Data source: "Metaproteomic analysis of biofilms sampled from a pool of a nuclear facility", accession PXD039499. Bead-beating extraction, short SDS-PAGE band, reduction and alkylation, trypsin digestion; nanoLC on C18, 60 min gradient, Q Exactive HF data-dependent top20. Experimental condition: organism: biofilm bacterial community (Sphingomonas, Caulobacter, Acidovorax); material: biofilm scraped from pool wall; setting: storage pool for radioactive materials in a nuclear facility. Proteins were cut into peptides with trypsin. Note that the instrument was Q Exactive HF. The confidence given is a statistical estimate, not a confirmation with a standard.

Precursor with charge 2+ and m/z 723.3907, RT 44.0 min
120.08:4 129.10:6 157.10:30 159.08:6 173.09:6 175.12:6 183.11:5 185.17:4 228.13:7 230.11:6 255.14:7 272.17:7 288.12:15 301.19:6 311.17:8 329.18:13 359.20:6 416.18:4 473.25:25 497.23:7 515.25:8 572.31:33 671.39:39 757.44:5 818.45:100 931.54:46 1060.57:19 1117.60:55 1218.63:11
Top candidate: VGATGEIFVVNSPR - near certain
Formula: C64H104N18O20 | Theoretical neutral mass: 1444.7674 Da | Precursor mass error: -0.4 ppm | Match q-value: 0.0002 | Neutral mass: 1444.767 Da | Residues the ladder does not order: V1-G2
Peak identities:
mz,ion
175.12,y1 +R
272.17,y2 +P
359.20,y3 +S
473.25,y4 +N
572.31,y5 +V
671.39,y6 +V
818.45,y7 +F
931.54,y8 +I
1060.57,y9 +E
1117.60,y10 +G
1218.63,y11 +T
157.10,b2 +VG
228.13,b3 +A
329.18,b4 +T
515.25,b6 +GE
255.14,y2-NH3
311.17,b4-H2O
497.23,b6-H2O
129.10,a2
301.19,a4
159.08,internal TG
173.09,internal AT
230.11,internal GAT
288.12,internal TGE
120.08,Imm-F